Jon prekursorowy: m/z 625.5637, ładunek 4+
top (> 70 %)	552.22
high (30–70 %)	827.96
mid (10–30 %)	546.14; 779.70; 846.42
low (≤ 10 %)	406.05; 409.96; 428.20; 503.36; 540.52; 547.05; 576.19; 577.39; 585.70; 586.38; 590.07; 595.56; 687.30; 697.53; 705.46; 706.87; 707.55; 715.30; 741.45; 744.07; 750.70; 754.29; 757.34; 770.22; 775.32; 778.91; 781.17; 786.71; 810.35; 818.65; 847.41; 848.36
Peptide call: AAQSKDSSAPGSGEPRPKTEKELE [good]
PTMs: none; Matched intensity: 54%; Bond coverage: 5 of 23; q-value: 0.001; Organism: Schizosaccharomyces pombe
Annotated peaks: y15-H2O+++ 546.14, y15+++ 552.22, y12++ 706.87, y13++ 750.70, b8 775.32, y14++ 778.91, b9 846.42, b9 isotope 847.41

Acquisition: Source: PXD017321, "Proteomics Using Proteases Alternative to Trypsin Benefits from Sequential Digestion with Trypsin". Sampled organism(s): Schizosaccharomyces pombe OY26. Recorded for this sample: strain: oy26; material: whole cell lysate; extract: in-gel digest with GluC. The protein sample was treated with Glu-C for digestion. Fragmentation was carried out by CID, with LTQ Orbitrap Elite as the instrument. The fragment scans are low resolution (about ±0.5 m/z).